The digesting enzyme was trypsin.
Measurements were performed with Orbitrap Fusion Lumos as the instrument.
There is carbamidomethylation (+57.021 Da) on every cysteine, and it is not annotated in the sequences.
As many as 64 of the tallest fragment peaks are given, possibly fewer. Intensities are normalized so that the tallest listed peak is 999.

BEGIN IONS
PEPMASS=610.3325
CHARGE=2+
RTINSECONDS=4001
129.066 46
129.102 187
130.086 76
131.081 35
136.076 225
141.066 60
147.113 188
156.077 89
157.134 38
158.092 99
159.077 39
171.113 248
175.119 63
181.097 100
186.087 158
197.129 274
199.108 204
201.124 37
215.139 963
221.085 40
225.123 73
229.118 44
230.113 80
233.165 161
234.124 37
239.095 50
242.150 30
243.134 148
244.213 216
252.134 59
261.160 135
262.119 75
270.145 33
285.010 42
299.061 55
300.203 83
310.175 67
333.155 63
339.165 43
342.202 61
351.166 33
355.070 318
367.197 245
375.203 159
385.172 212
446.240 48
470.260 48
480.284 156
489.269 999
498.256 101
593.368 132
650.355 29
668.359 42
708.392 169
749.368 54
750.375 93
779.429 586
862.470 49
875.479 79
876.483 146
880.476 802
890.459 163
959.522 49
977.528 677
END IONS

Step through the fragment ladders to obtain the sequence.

At charge 2+, a precursor m/z of 610.3325 gives a neutral mass of 1218.650 Da.

y ions: C-terminus first, starting mass water plus a proton (19.018):
y1 147.113: +128.095 = K
y2 310.175: +163.062 = Y
y3 367.197: +57.022 = G
y4 480.284: +113.087 = L/I
y5 593.368: +113.084 = L/I
y6 708.392: +115.024 = D
y7 779.429: +71.037 = A
y8 880.476: +101.047 = T
y9 977.528: +97.052 = P
Interval from the last y ion to the full peptide (MH+): 242.13 = maybe E + L/I, or K + N; order not shown

So far the sequence reads <242.13>PTADLLGYK, with masses in place of the unread parts. I and L are not distinguished.

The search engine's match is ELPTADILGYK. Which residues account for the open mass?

EL weighs 242.127, for the gap of 242.13.
Total: 1218.650 Da calculated, 1218.650 Da from the precursor.

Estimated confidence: 99%
Assigned peaks: 147.113 (y1), 310.175 (y2), 367.197 (y3), 480.284 (y4), 593.368 (y5), 708.392 (y6), 779.429 (y7), 880.476 (y8), 977.528 (y9), 489.269 (y9++), 243.134 (b2), 129.102 (y1-H2O), 130.086 (y1-NH3), 862.470 (y8-H2O), 959.522 (y9-H2O), 225.123 (b2-H2O), 215.139 (a2), 171.113 (LG internal), 181.097 (PT-H2O internal), 199.108 (PT internal), 201.124 (DI-CO internal), 229.118 (DI internal), 252.134 (PTA-H2O internal), 270.145 (PTA internal), 342.202 (DIL internal), 385.172 (PTAD internal), 498.256 (PTADI internal), 136.076 (imm Y)